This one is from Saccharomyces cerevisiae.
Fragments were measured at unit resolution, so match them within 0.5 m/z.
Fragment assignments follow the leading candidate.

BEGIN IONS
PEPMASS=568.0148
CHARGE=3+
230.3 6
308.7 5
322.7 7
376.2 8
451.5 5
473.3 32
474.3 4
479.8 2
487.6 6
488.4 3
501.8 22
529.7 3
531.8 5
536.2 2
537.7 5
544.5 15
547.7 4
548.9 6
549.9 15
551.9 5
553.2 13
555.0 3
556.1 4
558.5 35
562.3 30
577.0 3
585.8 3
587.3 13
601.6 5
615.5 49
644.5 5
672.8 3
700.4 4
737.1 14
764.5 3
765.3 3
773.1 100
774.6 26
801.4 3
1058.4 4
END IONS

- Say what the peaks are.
  376.2 [y1 +K[+229.1629]]; 473.3 [y2 +P]; 587.3 [y3 +N]; 700.4 [y4 +I]; 801.4 [y5 +T]; 1058.4 [y7 +PC[+57.0215]]; 529.7 [y7^2]; 644.5 [b2 +[+229.1629]-GK[+229.1629]]; 322.7 [b2^2]; 451.5 [b4^2 +PC[+57.0215]]; 501.8 [b5^2 +T]; 558.5 [b6^2 +I]; 615.5 [b7^2 +N]; 562.3 [parent-H2O^3]; 474.3 [y2 isotope]

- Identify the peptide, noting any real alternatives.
  [+229.1629]-GK[+229.1629]PC[+57.0215]TINPK[+229.1629]
Reliability: confident